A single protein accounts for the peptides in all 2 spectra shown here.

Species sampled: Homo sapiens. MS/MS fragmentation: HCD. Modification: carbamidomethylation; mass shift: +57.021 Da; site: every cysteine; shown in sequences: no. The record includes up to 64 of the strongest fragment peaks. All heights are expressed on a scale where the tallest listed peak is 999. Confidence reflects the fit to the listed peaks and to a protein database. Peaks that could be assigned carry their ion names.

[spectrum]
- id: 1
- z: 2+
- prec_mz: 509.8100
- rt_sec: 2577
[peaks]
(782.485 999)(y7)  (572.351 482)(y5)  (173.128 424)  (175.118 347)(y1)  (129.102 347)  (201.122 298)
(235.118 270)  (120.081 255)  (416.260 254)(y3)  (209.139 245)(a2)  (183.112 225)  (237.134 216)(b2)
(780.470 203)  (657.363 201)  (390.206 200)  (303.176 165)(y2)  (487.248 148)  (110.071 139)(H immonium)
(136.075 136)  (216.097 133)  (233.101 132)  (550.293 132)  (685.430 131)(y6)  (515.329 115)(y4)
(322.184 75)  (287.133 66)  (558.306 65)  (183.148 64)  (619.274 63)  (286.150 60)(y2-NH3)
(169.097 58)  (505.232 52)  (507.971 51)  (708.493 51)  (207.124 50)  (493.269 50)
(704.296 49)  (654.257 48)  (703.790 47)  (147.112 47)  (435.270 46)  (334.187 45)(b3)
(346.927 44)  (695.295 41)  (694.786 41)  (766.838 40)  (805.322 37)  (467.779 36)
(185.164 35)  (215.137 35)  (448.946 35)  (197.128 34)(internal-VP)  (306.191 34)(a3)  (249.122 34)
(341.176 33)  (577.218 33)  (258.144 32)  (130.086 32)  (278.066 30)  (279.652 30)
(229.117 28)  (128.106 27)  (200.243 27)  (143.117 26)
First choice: HVPLGVIQR
Reliability: 99%

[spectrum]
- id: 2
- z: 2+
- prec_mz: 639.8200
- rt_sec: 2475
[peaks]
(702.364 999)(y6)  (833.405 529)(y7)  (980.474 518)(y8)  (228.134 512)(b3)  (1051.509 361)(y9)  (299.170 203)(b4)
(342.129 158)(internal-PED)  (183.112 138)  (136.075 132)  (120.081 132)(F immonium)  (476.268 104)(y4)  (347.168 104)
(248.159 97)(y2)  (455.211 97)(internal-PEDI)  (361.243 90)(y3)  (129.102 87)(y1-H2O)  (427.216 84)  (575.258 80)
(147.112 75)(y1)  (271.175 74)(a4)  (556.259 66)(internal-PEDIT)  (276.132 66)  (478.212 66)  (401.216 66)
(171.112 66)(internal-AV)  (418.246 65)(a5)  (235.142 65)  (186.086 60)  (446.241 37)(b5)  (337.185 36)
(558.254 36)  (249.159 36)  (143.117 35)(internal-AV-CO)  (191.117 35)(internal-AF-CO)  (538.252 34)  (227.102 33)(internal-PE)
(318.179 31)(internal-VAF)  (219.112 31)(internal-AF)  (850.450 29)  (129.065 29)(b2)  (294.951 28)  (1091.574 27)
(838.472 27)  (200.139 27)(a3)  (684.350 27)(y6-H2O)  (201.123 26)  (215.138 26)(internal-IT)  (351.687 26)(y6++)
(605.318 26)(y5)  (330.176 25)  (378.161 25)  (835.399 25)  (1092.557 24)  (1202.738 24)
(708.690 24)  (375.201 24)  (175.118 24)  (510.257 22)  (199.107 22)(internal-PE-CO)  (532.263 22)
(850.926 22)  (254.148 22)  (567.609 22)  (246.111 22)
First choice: GAVAFMPEDITK
Reliability: 99%

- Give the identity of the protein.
  Lipid droplet-regulating VLDL assembly factor AUP1 (AUP1, Q9Y679).

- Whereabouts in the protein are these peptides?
  HVPLGVIQR (310-318), GAVAFMPEDITK (336-347).

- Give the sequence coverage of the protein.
  Coverage: 21 of 410 residues, 5%.